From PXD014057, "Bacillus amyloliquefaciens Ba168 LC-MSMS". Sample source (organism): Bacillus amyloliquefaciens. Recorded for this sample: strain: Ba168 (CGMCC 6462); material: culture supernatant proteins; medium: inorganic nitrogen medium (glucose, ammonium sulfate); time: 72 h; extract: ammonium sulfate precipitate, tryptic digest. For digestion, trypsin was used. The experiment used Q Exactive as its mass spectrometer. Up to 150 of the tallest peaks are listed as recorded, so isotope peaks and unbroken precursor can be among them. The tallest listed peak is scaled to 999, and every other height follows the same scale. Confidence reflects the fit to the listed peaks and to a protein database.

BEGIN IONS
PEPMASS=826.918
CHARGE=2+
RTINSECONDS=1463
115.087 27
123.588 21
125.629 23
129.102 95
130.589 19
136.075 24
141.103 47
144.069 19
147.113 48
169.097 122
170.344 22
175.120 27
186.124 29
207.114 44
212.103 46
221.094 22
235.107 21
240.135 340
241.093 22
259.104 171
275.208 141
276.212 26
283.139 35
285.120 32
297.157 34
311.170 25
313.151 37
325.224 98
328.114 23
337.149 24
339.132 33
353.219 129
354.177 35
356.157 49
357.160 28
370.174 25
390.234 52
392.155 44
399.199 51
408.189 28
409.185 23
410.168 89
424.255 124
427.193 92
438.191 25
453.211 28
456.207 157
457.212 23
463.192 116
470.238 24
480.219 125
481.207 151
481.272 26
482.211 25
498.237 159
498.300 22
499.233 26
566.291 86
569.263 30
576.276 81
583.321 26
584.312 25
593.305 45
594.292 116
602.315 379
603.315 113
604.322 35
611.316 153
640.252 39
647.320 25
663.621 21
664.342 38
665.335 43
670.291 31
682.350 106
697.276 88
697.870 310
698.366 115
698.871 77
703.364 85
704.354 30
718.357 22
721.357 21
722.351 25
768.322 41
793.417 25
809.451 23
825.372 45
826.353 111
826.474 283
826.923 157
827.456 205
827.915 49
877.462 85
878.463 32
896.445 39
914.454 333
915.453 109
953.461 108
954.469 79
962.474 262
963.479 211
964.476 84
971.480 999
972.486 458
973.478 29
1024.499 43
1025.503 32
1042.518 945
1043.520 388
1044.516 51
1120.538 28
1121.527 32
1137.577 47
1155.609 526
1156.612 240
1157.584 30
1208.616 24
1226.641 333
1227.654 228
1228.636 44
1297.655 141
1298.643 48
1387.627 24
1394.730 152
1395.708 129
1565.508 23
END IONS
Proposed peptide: GSNPAALAGPNTPDDKK, probability 0.99
Formula: C69H113N21O26
Calculated mass: 1651.8166 Da
Bonds covered: 12 of 16
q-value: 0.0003
Precursor neutral mass: 1651.821 Da
Residues whose order the peaks leave open: G1-N3, P10-N11, P13-D14
Peak annotations: 129.102 [y1-H2O]; 141.103 [internal PA-CO]; 147.113 [y1]; 169.097 [internal PA]; 212.103 [internal NP]; 240.135 [internal PAA]; 241.093 [b3-H2O]; 259.104 [b3]; 275.208 [y2]; 276.212 [y2 M+1]; 283.139 [internal NPA]; 313.151 [internal PNT]; 328.114 [internal PDD]; 339.132 [b4-NH3]; 353.219 [internal PAAL]; 354.177 [internal NPAA]; 356.157 [b4]; 370.174 [internal SNPA]; 390.234 [y3]; 399.199 [a5]; 409.185 [b5-H2O]; 410.168 [b5-NH3]; 424.255 [internal PAALA]; 427.193 [b5]; 456.207 [internal PDDK]; 457.212 [internal PDDK M+1]; 470.238 [a6]; 480.219 [b6-H2O]; 481.207 [b6-NH3]; 482.211 [b6-NH3 M+1]; 498.237 [b6]; 583.321 [a7]; 593.305 [b7-H2O]; 594.292 [b7-NH3]; 602.315 [y5]; 603.315 [y5 M+1]; 604.322 [y5 M+2]; 611.316 [b7]; 664.342 [b8-H2O]; 682.350 [b8]; 697.870 [y14 2+]; 698.366 [y14 2+ M+1]; 698.871 [y14 2+ M+2]; 703.364 [y6]; 721.357 [b9-H2O]; 722.351 [b9-NH3]; 896.445 [y8-H2O]; 914.454 [y8]; 915.453 [y8 M+1]; 953.461 [y9-H2O]; 954.469 [y9-H2O M+1]; 971.480 [y9]; 972.486 [y9 M+1]; 1024.499 [y10-H2O]; 1025.503 [y10-H2O M+1]; 1042.518 [y10]; 1043.520 [y10 M+1]; 1044.516 [y10 M+2]; 1155.609 [y11]; 1156.612 [y11 M+1]; 1208.616 [y12-H2O]; 1226.641 [y12]; 1227.654 [y12 M+1]; 1394.730 [y14]